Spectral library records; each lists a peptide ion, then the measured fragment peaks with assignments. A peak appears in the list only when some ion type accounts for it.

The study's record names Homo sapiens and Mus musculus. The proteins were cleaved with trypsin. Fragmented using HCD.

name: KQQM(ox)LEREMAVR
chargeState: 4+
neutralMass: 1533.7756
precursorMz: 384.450
112.087 = 14 "R-NH3 immonium"; 120.081 = 100 "b_2-H2O++"; 158.092 = 13 "y_1-NH3"; 175.119 = 59 "y_1"; 257.162 = 10 "b_2";
274.187 = 25 "y_2"; 345.227 = 26 "y_3"; 368.195 = 16 "b_3-NH3"; 381.212 = 17 "y_6++"; 436.728 = 22 "y_7-H2O++";
437.220 = 21 "y_7-NH3++"; 445.729 = 74 "y_7++"; 502.270 = 73 "y_8++"; 532.251 = 11 "b_4"
ID confidence: firm, 99%

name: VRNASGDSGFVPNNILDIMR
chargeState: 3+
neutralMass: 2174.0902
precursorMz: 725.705
120.081 = 40 "b_2-NH3++"; 175.119 = 6 "y_1"; 197.129 = 2 "internal-VP"; 212.104 = 8 "internal-PN"; 306.159 = 4 "y_2";
326.143 = 9 "internal-PNN"; 413.695 = 3 "b_9-H2O++"; 419.245 = 7 "y_3"; 422.697 = 3 "b_9++"; 439.230 = 3 "internal-PNNI";
534.266 = 8 "y_4"; 534.779 = 4 "y_9-NH3++"; 543.291 = 28 "y_9++"; 592.829 = 3 "y_10++"; 647.353 = 23 "y_5";
667.335 = 2 "internal-PNNILD"; 700.336 = 8 "b_7"; 787.363 = 3 "b_8"; 844.390 = 33 "b_9"; 857.456 = 3 "y_7-NH3";
874.484 = 10 "y_7"; 963.459 = 18 "a_10"; 988.523 = 17 "y_8"; 991.455 = 52 "b_10"; 1062.531 = 34 "a_11";
1068.553 = 7 "y_9-NH3"; 1085.575 = 100 "y_9"; 1090.526 = 34 "b_11"; 1184.642 = 4 "y_10"
ID confidence: firm, 99%

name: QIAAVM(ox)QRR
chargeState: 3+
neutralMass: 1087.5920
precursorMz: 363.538
112.087 = 7 "R-NH3 immonium"; 175.119 = 18 "y_1"; 214.154 = 11 "a_2"; 221.629 = 5 "y_3-NH3++"; 224.140 = 4 "b_2-H2O";
225.122 = 3 "b_2-NH3"; 242.149 = 2 "b_2"; 271.662 = 4 "y_4-CH4SO++"; 296.162 = 3 "b_3-NH3"; 303.661 = 3 "y_4++";
321.194 = 8 "y_5-CH4SO++"; 353.194 = 11 "y_5++"; 356.713 = 24 "y_6-CH4SO++"; 357.535 = 28 "precursor-H2O+++"; 366.212 = 5 "b_4-H2O";
388.713 = 21 "y_6++"; 392.233 = 100 "y_7-CH4SO++"; 424.232 = 48 "y_7++"; 442.252 = 5 "y_3-NH3"; 448.775 = 7 "y_8-CH4SO++";
457.747 = 3 "b_8++"; 480.774 = 3 "y_8++"; 589.284 = 4 "y_4-NH3"
ID confidence: firm, 99%

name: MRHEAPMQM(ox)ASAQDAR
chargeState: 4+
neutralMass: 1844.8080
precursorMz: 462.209
110.071 = 17 "H immonium"; 131.081 = 12 "internal-AS-CO"; 159.077 = 11 "internal-AS"; 175.119 = 42 "y_1"; 229.100 = 11 "internal-PM";
246.155 = 100 "y_2"; 277.630 = 20 "b_4++"; 313.147 = 50 "b_5++"; 327.818 = 11 "b_8+++"; 344.153 = 9 "y_3-NH3";
357.158 = 12 "internal-PMQ"; 361.184 = 22 "y_3"; 361.672 = 42 "b_6++"; 376.830 = 21 "b_9+++"; 425.209 = 9 "b_3";
427.197 = 61 "b_7++"; 472.217 = 15 "y_4-NH3"; 482.710 = 9 "b_8-NH3++"; 489.240 = 37 "y_4"; 491.221 = 91 "b_8++";
554.241 = 12 "b_4"; 560.279 = 59 "y_5"; 564.743 = 29 "b_9++"; 625.288 = 62 "b_5"; 647.312 = 97 "y_6";
718.356 = 30 "y_7"; 853.381 = 19 "b_7"
ID confidence: firm, 98%

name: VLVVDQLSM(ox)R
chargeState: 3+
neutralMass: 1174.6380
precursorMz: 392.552
171.149 = 48 "internal-VV-CO"; 175.119 = 24 "y_1"; 185.164 = 92 "a_2"; 187.107 = 30 "internal-VD-CO"; 199.144 = 21 "internal-VV";
213.160 = 97 "b_2"; 215.103 = 16 "internal-VD"; 244.093 = 11 "internal-DQ"; 258.155 = 12 "y_2-CH4SO"; 312.228 = 29 "b_3";
314.173 = 17 "internal-VVD"; 322.154 = 11 "y_2"; 343.161 = 11 "internal-VDQ"; 345.188 = 94 "y_3-CH4SO"; 409.186 = 100 "y_3";
458.273 = 31 "y_4-CH4SO"; 522.271 = 22 "y_4"; 526.326 = 8 "b_5"; 586.334 = 7 "y_5-CH4SO"; 765.362 = 15 "y_6"
ID confidence: firm, 99%